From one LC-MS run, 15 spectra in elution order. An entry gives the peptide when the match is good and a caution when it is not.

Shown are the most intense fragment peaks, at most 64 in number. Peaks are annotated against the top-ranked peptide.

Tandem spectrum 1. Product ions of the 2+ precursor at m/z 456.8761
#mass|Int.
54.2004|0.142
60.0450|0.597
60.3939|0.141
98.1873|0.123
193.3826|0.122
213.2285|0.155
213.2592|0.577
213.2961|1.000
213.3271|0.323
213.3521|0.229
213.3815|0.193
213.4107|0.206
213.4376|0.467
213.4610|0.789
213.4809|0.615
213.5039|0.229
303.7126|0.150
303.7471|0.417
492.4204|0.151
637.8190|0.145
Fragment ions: none
Possible sequences: none found

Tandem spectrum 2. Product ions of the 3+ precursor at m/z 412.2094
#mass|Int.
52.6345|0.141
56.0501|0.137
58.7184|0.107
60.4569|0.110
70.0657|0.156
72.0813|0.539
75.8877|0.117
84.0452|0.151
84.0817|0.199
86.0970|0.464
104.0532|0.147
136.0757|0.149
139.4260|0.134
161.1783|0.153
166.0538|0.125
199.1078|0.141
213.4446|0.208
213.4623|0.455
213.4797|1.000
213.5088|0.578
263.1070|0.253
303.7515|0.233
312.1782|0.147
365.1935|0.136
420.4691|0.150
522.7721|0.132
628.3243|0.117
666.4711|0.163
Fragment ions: none
Possible sequences: unknown

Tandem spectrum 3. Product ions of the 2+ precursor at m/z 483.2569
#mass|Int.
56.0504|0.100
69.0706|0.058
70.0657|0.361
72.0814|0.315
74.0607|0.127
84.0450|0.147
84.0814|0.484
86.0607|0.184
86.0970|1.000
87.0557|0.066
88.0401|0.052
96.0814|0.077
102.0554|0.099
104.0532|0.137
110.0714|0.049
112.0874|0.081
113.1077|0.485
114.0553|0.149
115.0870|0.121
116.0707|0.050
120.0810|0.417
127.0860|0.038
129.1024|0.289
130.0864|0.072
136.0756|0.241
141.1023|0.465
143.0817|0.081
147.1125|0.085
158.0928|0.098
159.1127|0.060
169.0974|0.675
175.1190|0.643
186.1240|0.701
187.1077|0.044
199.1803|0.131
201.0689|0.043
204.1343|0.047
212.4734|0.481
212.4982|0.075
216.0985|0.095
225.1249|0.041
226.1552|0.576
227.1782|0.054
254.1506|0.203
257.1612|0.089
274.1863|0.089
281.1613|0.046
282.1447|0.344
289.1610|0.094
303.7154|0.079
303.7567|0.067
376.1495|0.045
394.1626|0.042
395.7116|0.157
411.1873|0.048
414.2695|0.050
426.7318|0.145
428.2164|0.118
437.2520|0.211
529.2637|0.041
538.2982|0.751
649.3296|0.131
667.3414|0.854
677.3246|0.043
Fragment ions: 86.10 (immonium L/I), 667.34 (y5), 538.30 (y4), 175.12 (y1), 282.14 (b3-NH3), 72.08 (immonium V), 136.08 (immonium Y), 437.25 (y3), 84.05 (immonium E-H2O), 649.33 (y5-H2O), 74.06 (immonium T), 428.22 (b4), 102.06 (immonium E), 158.09 (y1-NH3), 112.09 (immonium R-NH3), 87.06 (immonium N), 411.19 (b4-NH3), 281.16 (b3-H2O), 529.26 (b5)
Possible sequences:
1. AINETVYR (prob. 65%)
2. something else (prob. 35%)

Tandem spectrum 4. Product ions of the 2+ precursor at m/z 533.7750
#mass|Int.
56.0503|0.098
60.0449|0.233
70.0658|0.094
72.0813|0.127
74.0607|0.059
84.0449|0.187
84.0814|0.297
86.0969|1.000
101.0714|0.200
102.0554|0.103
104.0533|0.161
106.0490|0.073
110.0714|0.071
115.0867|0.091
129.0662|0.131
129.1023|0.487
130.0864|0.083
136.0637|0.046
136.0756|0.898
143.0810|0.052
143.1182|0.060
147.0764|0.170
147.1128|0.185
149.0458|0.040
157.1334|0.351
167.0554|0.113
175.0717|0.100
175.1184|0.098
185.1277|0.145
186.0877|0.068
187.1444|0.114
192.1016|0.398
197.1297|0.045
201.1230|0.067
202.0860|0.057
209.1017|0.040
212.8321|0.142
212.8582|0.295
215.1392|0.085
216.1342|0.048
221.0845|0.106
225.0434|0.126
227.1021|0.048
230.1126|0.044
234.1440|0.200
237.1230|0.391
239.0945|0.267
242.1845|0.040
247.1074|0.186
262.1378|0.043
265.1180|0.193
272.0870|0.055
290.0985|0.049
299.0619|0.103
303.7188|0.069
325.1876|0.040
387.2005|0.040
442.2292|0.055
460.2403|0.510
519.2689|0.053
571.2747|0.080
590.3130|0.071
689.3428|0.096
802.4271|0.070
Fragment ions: 86.10 (immonium L/I), 136.08 (immonium Y), 460.24 (y4), 129.10 (y1-H2O), 237.12 (a2), 84.08 (immonium K-NH3), 60.04 (immonium S), 101.07 (immonium Q), 234.14 (y2), 265.12 (b2), 84.04 (immonium E-H2O), 247.11 (b2-H2O), 147.11 (y1), 187.14 (internal TL-CO), 102.06 (immonium E), 689.34 (y6), 70.07 (immonium P), 215.14 (internal TL), 130.09 (y1-NH3), 571.27 (y5-NH3), 802.43 (y7), 74.06 (immonium T), 442.23 (y4-H2O), 227.10 (internal PE), 216.13 (y2-H2O), 197.13 (internal TL-H2O), 230.11 (internal TQ)
Possible sequences:
1. YTLTQPESK (prob. 90%)
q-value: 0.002; Species: Fructobacillus tropaeoli

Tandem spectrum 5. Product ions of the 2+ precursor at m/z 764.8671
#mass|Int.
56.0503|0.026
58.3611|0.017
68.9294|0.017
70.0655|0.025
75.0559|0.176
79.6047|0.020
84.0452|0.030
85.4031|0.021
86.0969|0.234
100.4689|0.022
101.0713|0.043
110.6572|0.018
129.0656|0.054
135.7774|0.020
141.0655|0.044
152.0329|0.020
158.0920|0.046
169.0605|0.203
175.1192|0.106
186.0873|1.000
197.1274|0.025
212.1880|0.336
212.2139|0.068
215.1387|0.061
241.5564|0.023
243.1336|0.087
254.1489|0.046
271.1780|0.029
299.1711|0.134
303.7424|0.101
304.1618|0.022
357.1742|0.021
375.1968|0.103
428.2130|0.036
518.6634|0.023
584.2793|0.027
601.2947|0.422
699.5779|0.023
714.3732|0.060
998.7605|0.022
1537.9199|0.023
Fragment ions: none
Possible sequences: not identified

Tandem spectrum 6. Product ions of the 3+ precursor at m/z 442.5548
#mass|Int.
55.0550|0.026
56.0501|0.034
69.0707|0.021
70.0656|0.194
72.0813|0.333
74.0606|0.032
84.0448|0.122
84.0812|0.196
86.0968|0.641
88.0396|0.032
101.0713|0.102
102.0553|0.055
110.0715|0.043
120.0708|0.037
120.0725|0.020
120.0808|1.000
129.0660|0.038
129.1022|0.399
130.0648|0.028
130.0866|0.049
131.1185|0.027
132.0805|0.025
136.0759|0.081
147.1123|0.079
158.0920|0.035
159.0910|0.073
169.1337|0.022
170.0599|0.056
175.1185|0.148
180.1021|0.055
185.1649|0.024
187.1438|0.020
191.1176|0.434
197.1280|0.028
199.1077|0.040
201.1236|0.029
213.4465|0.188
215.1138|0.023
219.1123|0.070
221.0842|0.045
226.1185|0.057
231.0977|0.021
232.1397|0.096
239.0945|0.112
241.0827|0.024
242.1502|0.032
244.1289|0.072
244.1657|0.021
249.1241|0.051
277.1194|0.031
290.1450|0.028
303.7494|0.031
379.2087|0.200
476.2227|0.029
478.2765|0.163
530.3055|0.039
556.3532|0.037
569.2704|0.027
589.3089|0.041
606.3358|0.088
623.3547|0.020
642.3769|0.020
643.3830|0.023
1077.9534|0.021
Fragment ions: 120.08 (immonium F), 191.12 (a2), 72.08 (immonium V), 379.21 (y3), 84.08 (immonium K-NH3), 478.28 (y4), 175.12 (y1), 84.04 (immonium E-H2O), 101.07 (immonium Q), 232.14 (y2), 606.34 (y5), 244.13 (internal DK), 219.11 (b2), 102.06 (immonium E), 249.12 (internal FE-CO), 589.31 (y5-NH3), 158.09 (y1-NH3), 88.04 (immonium D), 277.12 (internal FE), 215.11 (y2-NH3)
Possible sequences:
1. AFEEDKQVFGR (prob. 95%)
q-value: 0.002; Species: Fructobacillus tropaeoli

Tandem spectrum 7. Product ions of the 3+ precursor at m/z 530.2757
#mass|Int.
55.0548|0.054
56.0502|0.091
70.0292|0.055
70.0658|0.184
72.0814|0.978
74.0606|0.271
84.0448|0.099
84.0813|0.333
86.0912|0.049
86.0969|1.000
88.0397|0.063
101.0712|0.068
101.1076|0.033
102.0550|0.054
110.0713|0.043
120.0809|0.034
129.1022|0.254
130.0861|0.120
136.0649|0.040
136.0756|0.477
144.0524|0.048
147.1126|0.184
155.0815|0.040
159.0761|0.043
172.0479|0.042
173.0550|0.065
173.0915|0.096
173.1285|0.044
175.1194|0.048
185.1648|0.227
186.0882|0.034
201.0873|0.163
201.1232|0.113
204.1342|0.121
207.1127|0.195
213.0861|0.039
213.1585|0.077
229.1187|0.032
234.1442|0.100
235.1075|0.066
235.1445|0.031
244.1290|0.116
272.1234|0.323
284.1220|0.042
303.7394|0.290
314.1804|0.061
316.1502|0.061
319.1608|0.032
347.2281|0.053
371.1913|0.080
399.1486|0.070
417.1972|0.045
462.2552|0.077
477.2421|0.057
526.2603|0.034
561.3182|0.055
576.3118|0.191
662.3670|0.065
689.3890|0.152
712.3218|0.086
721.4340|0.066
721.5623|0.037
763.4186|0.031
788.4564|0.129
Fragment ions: 86.10 (immonium L/I), 72.08 (immonium V), 84.08 (immonium K-NH3), 74.06 (y1++), 129.10 (y1-H2O), 147.11 (y1), 70.07 (immonium P), 130.09 (y1-NH3), 201.12 (internal TV), 234.14 (y2), 712.32 (b7), 462.26 (y4), 399.15 (internal PDAD), 662.37 (y6), 88.04 (immonium D), 314.18 (b3), 316.15 (internal TVD), 561.32 (y5), 347.23 (y3), 417.20 (internal TTVD), 173.13 (internal TV-CO), 284.12 (internal PDA), 213.09 (internal PD), 186.09 (internal AN), 526.26 (b5), 101.11 (a1), 229.12 (internal DL), 763.42 (y7)
Possible sequences:
1. KANPDADLTTVDISK via the M+1 peak (prob. 90%)

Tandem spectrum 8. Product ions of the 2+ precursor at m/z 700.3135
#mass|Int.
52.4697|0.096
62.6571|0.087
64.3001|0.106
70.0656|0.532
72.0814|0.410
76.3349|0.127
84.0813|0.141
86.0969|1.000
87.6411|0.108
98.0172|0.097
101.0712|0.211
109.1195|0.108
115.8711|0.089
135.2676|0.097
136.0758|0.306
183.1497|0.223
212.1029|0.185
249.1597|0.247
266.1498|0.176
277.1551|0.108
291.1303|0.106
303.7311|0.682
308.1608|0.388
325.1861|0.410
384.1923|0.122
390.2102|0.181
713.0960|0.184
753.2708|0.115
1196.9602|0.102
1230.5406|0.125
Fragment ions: none
Possible sequences: no peptide assigned

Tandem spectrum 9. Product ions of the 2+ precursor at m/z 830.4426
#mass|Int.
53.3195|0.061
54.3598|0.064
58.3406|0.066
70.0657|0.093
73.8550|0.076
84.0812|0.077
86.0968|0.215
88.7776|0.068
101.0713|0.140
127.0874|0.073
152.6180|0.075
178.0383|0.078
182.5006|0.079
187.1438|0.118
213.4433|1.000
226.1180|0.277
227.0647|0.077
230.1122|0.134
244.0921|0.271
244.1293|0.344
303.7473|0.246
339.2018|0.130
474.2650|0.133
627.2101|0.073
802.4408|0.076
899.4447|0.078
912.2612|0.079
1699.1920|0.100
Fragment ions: none
Possible sequences: unknown

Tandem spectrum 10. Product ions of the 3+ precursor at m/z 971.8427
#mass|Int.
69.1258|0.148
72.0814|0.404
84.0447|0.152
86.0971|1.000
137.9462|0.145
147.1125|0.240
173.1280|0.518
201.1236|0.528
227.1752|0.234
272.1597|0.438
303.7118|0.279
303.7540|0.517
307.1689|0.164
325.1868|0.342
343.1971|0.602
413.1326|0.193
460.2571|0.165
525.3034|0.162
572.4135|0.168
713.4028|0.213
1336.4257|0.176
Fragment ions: none
Possible sequences: not identified

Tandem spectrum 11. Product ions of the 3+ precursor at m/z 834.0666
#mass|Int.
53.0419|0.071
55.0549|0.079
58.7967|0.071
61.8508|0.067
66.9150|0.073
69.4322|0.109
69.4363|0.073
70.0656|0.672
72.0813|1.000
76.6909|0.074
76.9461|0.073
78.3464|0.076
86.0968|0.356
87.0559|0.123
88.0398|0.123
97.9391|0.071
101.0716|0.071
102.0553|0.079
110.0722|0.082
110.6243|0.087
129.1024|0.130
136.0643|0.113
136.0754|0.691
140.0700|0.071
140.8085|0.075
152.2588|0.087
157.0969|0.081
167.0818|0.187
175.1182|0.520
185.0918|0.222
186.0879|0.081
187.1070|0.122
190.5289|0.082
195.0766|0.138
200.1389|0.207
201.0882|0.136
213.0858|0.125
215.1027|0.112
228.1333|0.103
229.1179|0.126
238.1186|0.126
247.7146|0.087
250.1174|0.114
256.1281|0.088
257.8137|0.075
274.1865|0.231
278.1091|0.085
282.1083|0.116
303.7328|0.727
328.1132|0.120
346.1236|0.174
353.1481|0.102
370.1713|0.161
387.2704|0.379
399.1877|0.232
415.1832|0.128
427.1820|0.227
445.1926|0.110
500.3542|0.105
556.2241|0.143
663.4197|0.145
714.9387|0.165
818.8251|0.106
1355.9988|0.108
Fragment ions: none
Possible sequences: no reliable match

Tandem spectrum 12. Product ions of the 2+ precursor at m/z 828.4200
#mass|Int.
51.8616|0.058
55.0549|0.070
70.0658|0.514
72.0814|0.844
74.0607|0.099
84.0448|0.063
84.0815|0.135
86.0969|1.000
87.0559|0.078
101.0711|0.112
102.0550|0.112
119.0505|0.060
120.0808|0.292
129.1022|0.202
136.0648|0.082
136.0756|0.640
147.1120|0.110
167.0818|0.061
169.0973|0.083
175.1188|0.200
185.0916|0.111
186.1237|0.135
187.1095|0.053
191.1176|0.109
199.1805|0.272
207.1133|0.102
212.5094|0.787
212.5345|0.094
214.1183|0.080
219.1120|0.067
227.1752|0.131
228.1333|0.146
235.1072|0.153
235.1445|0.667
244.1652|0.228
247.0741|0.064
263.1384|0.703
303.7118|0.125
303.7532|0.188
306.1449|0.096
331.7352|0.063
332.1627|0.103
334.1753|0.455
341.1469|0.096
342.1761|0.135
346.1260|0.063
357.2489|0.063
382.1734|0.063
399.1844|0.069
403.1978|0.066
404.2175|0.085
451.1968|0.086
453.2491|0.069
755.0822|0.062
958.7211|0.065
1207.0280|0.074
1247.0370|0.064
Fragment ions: 86.10 (immonium L/I), 72.08 (immonium V), 263.14 (b2), 235.14 (a2), 136.08 (immonium Y), 70.07 (immonium P), 334.18 (b3), 120.08 (immonium F), 244.17 (y2), 129.10 (y1-H2O), 235.11 (internal YA), 84.08 (immonium K-NH3), 102.06 (immonium E), 185.09 (internal SP), 147.11 (y1), 191.12 (internal AF-CO), 207.11 (internal YA-CO), 306.14 (internal AFS), 341.15 (internal PAGD), 169.10 (internal PA), 219.11 (internal AF), 403.20 (internal AFSP), 357.25 (y3), 382.17 (internal YAF), 84.04 (immonium E-H2O), 167.08 (internal SP-H2O)
Possible sequences:
1. VYAFSPAGDVYELPK (prob. 50%)
2. something else (prob. 50%)

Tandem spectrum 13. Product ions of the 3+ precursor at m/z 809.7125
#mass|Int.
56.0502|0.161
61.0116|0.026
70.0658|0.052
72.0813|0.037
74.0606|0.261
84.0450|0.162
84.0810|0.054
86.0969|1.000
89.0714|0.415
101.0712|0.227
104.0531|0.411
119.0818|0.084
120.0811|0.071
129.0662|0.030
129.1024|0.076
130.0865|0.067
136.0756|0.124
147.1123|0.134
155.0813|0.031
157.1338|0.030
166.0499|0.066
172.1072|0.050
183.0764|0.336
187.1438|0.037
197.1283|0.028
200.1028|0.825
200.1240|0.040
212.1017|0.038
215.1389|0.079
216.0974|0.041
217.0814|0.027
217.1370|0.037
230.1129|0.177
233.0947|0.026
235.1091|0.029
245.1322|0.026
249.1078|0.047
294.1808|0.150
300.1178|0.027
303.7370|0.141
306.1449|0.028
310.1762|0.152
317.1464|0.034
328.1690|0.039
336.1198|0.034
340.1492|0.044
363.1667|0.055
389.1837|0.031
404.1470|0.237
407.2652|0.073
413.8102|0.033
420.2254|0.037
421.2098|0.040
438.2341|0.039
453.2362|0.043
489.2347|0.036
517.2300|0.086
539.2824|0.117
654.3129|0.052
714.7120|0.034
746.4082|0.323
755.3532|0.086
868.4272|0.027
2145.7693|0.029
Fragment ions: none
Possible sequences: unassigned

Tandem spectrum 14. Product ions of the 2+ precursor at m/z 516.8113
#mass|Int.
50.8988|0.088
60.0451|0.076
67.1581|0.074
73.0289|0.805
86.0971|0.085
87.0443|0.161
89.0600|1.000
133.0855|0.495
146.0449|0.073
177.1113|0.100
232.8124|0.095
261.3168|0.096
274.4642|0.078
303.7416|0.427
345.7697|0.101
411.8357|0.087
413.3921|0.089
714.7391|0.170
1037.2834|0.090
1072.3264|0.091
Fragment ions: none
Possible sequences: not identified

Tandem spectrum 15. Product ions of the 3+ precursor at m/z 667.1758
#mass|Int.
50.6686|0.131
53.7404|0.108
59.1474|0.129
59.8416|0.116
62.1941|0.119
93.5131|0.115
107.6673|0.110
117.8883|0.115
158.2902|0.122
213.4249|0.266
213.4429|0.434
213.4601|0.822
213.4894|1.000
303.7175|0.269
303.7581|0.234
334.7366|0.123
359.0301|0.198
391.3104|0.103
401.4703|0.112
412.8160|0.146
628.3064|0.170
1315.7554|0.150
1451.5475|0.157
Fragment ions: none
Possible sequences: unidentified

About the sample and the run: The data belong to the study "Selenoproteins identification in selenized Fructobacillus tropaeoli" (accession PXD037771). Species of origin: Fructobacillus tropaeoli. The study examines how the lactic acid bacterium Fructobacillus tropaeoli CRL 2034 makes selenoproteins. Cells were grown with 0 or 5 ppm selenium, and their cell-free extracts were separated by size-exclusion chromatography with selenium detection by ICP-MS. The main selenium peak was then digested and analysed by shotgun proteomics. Sample details: strain: CRL 2034; material: cell-free extract; medium: MRSf; time: 24 h growth; extract: size-exclusion chromatography selenium peak fraction, trypsin digest. enzyme=trypsin. Precursors were fragmented using HCD; instrument: Q Exactive HF.